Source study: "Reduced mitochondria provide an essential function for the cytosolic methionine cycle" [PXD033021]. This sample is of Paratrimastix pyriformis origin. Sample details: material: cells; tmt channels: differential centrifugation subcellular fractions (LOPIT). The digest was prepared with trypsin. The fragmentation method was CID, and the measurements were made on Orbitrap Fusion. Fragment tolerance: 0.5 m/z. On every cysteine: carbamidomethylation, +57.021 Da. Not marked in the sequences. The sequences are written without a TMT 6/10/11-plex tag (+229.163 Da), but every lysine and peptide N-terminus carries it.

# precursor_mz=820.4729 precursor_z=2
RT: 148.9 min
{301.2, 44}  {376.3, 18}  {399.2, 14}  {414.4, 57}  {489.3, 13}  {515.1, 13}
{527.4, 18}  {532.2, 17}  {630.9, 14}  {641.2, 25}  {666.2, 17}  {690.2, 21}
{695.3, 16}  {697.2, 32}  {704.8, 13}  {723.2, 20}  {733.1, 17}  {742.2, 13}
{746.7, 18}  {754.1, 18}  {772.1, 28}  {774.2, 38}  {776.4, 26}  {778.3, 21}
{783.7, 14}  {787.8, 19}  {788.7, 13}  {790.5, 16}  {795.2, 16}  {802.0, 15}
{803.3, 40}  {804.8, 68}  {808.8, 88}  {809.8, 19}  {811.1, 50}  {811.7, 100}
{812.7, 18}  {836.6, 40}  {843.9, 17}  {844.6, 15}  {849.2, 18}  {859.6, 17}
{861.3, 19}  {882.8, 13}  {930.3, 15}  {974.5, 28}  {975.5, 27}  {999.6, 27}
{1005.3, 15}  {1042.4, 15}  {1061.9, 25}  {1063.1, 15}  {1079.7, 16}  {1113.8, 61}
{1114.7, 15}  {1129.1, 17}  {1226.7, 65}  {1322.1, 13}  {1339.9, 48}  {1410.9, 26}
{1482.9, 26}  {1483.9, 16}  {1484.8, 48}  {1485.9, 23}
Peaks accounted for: y6 (666.2); y8 +GI (836.6); y9 +Y (999.6); y10 +N (1113.8); y11 +I (1226.7); y12 +L (1339.9); b1 +A (301.2); b2 +L (414.4); b3 +I (527.4); b5 +NY (804.8); b7 +GI (974.5); b8 +S (1061.9); b6-NH3 (844.6); parent-H2O^2 (811.7); y10 13C (1114.7)
Peptide: ALINYGISFLSGR
Estimated confidence: 0.99
Could also be: none
Precursor mass error: +1.0 ppm
Cleavages seen: 7 of 12
Protein: serine--tRNA ligase (PAPYR_8621, A0ABQ8UAB9)
Position in protein: 207-219
Residues whose order the peaks leave open: G6-I7, F9-R13